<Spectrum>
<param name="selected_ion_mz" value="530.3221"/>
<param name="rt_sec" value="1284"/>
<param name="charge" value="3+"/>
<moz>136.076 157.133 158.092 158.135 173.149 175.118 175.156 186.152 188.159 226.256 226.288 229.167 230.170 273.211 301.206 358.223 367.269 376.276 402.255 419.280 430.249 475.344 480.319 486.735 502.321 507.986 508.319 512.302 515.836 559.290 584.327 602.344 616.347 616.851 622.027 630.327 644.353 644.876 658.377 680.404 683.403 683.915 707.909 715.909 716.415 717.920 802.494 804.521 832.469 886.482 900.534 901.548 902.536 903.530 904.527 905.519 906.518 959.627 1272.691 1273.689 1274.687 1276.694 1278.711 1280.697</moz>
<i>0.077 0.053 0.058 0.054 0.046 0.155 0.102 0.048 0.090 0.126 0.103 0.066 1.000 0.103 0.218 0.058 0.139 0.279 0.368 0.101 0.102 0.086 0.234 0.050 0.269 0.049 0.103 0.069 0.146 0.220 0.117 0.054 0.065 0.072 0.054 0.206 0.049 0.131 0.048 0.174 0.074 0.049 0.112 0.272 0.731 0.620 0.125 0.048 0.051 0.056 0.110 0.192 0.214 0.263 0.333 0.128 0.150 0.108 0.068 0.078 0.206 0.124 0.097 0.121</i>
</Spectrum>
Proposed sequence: (tmt)-AEEAPEK(tmt)K(tmt) (prob. 0.99)
Modified residues: a TMT 6/10/11-plex tag on the N-terminus, a TMT 6/10/11-plex tag on K7 and a TMT 6/10/11-plex tag on K8
Molecular formula: C62[13C]12H124N13[15N]3O21
Theoretical neutral mass: 1587.9441 Da
Protein match: Serine/threonine-protein phosphatase 1 regulatory subunit 10 (PPP1R10, Q96QC0)
Precursor neutral mass: 1587.944 Da
Peak labels:
m/z 230.17: cleaved tag
m/z 402.26: a2+
m/z 376.28: y1+
m/z 480.32: y4++
m/z 559.29: b3+
m/z 301.21: b1+
m/z 630.33: b4+
m/z 515.84: y5++
m/z 367.27: y2++
m/z 644.88: y7++
m/z 959.63: y4+
m/z 273.21: a1+
m/z 430.25: b2+

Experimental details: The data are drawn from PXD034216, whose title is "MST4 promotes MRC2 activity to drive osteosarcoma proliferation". The sample derives from Homo sapiens. Recorded for this sample: strain: SaOS-2; material: osteosarcoma cells; tmt mix: MST4 overexpression and empty vector control, three replicates each. The sample was digested using trypsin. Instrument used: Orbitrap Fusion. Fragmentation used: HCD.